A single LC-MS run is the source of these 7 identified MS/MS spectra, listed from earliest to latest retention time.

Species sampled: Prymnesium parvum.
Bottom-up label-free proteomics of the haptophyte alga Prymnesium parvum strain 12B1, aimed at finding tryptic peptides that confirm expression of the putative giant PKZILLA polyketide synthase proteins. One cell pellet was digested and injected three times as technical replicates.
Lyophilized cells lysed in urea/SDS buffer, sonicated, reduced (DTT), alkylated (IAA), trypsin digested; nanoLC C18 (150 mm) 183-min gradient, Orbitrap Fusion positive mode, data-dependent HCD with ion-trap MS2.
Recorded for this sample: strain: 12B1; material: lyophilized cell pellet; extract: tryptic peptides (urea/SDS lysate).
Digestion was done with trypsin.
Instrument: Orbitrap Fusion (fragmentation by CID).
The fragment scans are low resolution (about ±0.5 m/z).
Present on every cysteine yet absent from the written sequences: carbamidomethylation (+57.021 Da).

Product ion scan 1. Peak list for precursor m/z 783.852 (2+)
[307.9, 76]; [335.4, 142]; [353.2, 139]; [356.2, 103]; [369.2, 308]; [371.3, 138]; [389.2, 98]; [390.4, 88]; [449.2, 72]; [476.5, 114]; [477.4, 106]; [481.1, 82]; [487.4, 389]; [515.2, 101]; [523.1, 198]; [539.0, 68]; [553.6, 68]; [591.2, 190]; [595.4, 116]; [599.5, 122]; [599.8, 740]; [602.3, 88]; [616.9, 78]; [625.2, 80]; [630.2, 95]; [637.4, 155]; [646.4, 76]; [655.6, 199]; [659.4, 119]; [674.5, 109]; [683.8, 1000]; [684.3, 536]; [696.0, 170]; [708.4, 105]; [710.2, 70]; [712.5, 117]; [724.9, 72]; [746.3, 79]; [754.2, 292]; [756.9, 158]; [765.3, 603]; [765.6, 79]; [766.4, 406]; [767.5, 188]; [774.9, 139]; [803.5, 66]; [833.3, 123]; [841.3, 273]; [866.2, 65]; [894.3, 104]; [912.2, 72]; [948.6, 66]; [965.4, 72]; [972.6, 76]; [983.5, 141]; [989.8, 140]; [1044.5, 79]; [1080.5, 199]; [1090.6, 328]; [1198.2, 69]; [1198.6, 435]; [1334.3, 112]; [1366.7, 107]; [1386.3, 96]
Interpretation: EAPAPEDDSPAPTNR
Conf.: 0.99
Not ruled out: none found
Modified residues: none; Theoretical neutral mass: 1565.6958 Da; Protein match: KIF-binding protein (AB1Y20_023336, A0AB34JDP7); Organism: Prymnesium parvum
Ions assigned: 369.2 b(4), 449.2 b(5)-NH3, 487.4 y(4), 595.4 b(6), 599.8 y(11)²⁺, 637.4 y(6)-H2O, 655.6 y(6), 683.8 y(13)²⁺, 710.2 b(7), 774.9 p-H2O²⁺, 912.2 b(9), 972.6 y(9), 1080.5 b(11), 1198.6 y(11), 1366.7 y(13)

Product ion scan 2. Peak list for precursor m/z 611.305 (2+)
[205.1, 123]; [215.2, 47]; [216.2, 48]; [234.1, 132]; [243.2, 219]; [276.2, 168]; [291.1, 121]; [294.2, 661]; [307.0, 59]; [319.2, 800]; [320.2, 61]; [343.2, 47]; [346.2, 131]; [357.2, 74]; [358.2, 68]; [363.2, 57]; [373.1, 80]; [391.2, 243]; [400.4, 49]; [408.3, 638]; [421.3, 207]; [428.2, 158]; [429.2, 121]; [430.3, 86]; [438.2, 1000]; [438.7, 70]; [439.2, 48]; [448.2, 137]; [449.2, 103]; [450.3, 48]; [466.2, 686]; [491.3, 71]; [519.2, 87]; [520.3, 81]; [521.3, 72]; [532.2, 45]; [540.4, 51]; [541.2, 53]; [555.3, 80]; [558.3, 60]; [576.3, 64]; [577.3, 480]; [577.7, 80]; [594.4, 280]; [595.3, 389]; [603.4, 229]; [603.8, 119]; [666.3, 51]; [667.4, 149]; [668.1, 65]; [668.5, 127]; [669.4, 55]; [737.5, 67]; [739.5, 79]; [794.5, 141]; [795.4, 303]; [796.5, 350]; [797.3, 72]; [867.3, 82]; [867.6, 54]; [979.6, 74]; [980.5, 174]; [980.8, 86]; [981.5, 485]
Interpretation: LENAGAFATAEK
Conf.: 0.90
Not ruled out: none found
Modified residues: none; Theoretical neutral mass: 1220.6037 Da; Protein match: Uncharacterized protein (AB1Y20_000171, A0AB34K4P5); Organism: Prymnesium parvum
Ions assigned: 215.2 a(2), 243.2 b(2), 276.2 y(2), 357.2 b(3), 400.4 a(4), 428.2 b(4), 448.2 y(4), 519.2 y(5), 666.3 y(6), 737.5 y(7), 794.5 y(8), 979.6 y(10)

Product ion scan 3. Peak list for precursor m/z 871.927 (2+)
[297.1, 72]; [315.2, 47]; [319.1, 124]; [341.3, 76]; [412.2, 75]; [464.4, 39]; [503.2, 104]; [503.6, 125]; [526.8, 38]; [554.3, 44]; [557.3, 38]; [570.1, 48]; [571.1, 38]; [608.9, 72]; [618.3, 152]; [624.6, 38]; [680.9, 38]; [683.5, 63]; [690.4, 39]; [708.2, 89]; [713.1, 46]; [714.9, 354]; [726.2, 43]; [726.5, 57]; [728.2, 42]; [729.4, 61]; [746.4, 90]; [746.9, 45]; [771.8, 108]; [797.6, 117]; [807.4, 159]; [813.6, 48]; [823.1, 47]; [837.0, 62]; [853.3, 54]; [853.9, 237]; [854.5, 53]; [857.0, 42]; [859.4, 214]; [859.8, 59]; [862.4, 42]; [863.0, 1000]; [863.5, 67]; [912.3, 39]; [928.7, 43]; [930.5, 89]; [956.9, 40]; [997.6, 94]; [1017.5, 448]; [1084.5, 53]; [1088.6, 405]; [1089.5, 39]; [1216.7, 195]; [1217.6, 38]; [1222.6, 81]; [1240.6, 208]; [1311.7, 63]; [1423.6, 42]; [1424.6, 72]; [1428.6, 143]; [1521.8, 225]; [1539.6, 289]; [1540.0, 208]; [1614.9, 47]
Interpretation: EANPDKASALQDAIDGK
Conf.: 0.99
Not ruled out: none found
Modified residues: none; Theoretical neutral mass: 1741.8483 Da; Protein match: Transketolase (AB1Y20_001619, A0AB34K965); Organism: Prymnesium parvum
Ions assigned: 297.1 b(3)-H2O, 315.2 b(3), 319.1 y(3), 412.2 b(4), 503.6 y(5), 608.9 y(12)²⁺, 618.3 y(6), 708.2 b(7)-H2O, 714.9 y(14)²⁺, 726.5 b(7), 729.4 y(7)-NH3, 746.4 y(7), 771.8 y(15)²⁺, 807.4 y(16)²⁺, 813.6 b(8), 859.4 y(8), 863.0 p-H2O²⁺, 930.5 y(9), 997.6 b(10), 1017.5 y(10), 1088.6 y(11), 1089.5 y(11)+i, 1216.7 y(12), 1217.6 y(12)+i, 1222.6 b(12)-H2O, 1240.6 b(12), 1311.7 b(13), 1424.6 b(14), 1428.6 y(14), 1521.8 b(15)-H2O, 1539.6 b(15)

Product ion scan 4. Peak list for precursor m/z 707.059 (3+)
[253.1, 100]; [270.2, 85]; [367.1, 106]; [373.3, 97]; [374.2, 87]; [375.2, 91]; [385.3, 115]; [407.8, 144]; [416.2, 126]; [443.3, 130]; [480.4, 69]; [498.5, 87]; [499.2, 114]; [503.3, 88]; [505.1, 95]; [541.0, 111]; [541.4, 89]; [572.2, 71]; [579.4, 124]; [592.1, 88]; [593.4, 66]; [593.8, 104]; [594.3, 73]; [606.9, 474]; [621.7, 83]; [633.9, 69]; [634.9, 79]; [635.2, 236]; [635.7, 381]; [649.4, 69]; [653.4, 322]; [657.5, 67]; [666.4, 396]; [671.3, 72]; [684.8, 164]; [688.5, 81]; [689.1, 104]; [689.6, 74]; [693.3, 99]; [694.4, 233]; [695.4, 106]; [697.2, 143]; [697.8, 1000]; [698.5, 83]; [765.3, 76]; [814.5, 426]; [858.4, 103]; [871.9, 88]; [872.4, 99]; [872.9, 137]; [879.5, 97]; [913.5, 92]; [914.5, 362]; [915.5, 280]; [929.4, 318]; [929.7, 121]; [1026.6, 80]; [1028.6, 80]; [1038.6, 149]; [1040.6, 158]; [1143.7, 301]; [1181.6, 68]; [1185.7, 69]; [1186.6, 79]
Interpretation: KIPTITPEGTPVAPTANNGIK
Conf.: 0.90
Not ruled out: none found
Modified residues: none; Theoretical neutral mass: 2118.1685 Da; Protein match: UDP-N-acetylglucosamine diphosphorylase (AB1Y20_001268, A0AB34K872); Organism: Prymnesium parvum
Ions assigned: 407.8 y(8)²⁺, 443.3 y(9)²⁺, 541.4 y(11)²⁺, 592.1 y(12)²⁺, 653.4 b(13)²⁺, 684.8 y(14)²⁺, 814.5 y(8), 1038.6 b(10)

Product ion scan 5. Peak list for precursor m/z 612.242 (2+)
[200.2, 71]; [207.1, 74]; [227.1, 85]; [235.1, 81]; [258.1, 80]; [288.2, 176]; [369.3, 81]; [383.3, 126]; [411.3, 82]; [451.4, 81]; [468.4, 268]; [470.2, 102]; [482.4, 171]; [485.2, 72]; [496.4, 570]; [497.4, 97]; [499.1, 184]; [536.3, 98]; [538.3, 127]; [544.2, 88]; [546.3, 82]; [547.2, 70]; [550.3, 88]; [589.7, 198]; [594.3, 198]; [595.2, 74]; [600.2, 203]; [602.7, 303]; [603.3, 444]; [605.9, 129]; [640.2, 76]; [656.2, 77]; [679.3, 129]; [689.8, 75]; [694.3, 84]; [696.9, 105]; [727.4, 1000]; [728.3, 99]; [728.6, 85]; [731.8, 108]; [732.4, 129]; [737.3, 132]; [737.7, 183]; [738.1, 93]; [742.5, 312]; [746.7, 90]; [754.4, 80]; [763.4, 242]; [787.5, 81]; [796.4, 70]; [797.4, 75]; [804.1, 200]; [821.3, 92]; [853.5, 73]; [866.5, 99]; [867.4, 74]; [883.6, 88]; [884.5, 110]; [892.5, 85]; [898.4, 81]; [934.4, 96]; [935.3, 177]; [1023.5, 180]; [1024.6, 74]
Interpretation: SDEEYDYFR
Conf.: 0.90
Not ruled out: none found
Modified residues: none; Theoretical neutral mass: 1222.4778 Da; Protein match: PDZ domain-containing protein (AB1Y20_007777, A0AB34IV88); Organism: Prymnesium parvum
Ions assigned: 485.2 y(3), 600.2 y(4), 603.3 p-H2O²⁺, 763.4 y(5), 892.5 y(6)

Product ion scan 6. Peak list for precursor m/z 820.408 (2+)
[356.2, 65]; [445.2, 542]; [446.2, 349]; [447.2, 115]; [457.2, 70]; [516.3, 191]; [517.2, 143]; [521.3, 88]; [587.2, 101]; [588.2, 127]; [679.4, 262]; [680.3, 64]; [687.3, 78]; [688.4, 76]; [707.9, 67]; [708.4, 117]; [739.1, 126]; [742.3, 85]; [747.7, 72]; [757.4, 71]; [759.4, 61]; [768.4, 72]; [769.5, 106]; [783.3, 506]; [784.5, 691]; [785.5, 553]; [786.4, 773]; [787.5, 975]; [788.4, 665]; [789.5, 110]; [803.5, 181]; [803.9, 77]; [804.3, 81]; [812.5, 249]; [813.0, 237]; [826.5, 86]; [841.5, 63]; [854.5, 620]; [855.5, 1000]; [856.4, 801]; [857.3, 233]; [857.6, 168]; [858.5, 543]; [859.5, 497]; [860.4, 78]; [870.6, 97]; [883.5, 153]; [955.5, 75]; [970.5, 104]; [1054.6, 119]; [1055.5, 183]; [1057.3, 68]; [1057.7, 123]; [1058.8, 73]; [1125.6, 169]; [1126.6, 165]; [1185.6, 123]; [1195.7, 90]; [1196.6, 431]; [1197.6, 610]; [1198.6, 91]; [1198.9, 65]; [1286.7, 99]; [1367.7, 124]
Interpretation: ALEASSGAVAPVAAPAEE
Conf.: 0.90
Not ruled out: none found
Modified residues: none; Theoretical neutral mass: 1638.8101 Da; Protein match: 30S ribosomal protein S20 (AB1Y20_015452, A0AB34K1J3); Organism: Prymnesium parvum
Ions assigned: 445.2 y(4), 516.3 y(5), 587.2 y(6), 588.2 a(7), 687.3 b(8), 768.4 b(9)-H2O, 783.3 y(8), 786.4 b(9), 854.5 y(9), 1195.7 b(14)

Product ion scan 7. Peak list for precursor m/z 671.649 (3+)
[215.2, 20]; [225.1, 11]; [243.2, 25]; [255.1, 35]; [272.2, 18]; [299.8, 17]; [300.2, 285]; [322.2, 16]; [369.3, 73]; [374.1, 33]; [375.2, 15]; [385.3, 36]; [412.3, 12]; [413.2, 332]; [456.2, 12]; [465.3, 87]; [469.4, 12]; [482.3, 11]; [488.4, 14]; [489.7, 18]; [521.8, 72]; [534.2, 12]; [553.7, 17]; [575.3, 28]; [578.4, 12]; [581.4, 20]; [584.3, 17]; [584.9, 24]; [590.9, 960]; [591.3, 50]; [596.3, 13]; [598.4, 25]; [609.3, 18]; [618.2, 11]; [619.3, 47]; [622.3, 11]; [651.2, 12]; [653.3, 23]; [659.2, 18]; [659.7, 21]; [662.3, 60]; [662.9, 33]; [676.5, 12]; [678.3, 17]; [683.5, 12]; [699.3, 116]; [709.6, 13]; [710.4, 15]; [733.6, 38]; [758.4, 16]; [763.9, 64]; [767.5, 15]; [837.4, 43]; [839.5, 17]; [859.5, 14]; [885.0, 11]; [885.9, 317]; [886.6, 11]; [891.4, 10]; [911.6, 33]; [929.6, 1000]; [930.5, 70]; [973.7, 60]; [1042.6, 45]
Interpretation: ELPFECMQGDKPISFSK
Conf.: 0.90
Not ruled out: none found
Modified residues: only the fixed ones; Theoretical neutral mass: 2011.9383 Da; Protein match: Inositol 2-dehydrogenase (AB1Y20_012288, A0AB34K2N9); Organism: Prymnesium parvum
Ions assigned: 215.2 a(2), 243.2 b(2), 413.2 y(11)³⁺, 581.4 y(5), 590.9 y(15)³⁺, 598.4 b(5)-H2O, 619.3 y(11)²⁺, 699.3 y(12)²⁺, 763.9 y(13)²⁺, 837.4 y(14)²⁺, 885.9 y(15)²⁺